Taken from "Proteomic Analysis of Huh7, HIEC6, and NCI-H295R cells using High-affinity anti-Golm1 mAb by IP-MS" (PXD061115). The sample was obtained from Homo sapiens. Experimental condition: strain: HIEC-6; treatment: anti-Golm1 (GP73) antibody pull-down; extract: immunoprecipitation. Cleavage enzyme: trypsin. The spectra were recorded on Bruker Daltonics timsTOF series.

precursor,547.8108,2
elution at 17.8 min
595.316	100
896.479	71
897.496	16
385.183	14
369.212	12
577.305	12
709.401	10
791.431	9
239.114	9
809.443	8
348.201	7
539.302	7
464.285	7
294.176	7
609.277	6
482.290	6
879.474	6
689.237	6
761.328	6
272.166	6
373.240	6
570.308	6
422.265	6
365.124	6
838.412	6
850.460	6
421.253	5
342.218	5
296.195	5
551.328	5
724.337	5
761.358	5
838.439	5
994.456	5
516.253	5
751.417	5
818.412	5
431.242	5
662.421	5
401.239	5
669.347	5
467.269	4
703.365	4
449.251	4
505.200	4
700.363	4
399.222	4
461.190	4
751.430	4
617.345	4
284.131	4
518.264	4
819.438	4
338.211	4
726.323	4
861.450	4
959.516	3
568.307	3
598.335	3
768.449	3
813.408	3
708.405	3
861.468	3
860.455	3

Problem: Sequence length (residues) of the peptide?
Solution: Length: 10 residues.

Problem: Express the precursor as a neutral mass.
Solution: 1093.607 Da, found by subtracting 1.00728 from the m/z and multiplying the difference by 2.

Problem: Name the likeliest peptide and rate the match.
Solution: VVSTLPITHQ (very high, 99%)

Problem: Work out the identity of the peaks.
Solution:
284.131 → y2
385.183 → y3
595.316 → y5
708.405 → y6
809.443 → y7
896.479 → y8
577.305 → y5-H2O
791.431 → y7-H2O
879.474 → y8-NH3
369.212 → b4-H2O
482.290 → b5-H2O
539.302 → precursor-NH3++
239.114 → int. TH
399.222 → int. STLP
401.239 → int. VSTL
449.251 → int. PITH

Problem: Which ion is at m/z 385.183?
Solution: What appears at m/z 385.183 is y3, namely the last 3 residues (THQ), charge 1+.

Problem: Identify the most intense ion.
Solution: It is y5 at m/z 595.316: the last 5 residues (PITHQ), charge 1+.

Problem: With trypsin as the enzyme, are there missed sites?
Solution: No.